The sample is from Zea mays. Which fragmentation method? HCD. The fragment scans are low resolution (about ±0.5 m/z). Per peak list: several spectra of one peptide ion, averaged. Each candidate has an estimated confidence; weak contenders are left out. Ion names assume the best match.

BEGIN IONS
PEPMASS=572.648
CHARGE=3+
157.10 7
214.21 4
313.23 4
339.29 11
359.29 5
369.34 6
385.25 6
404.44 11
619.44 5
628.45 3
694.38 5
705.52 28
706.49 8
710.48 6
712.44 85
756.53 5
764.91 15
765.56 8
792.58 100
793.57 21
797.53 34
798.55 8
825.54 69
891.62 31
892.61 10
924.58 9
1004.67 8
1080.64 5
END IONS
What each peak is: [(404.44, "b8-H2O^2"), (694.38, "b7-H2O"), (705.52, "y7"), (706.49, "y7 13C"), (712.44, "b7"), (792.58, "y8"), (793.57, "y8 13C"), (825.54, "b8"), (891.62, "y9"), (892.61, "y9 13C"), (924.58, "b9"), (1004.67, "y10"), (1080.64, "b11-H2O")]
ID: DTGRGPQIVSSIVSTAK (very likely)
Chemical formula: C72H126N22O26
Theoretical neutral mass: 1714.9214 Da
Share of listed intensity explained: 75%
Backbone bonds with an ion: 4 of 16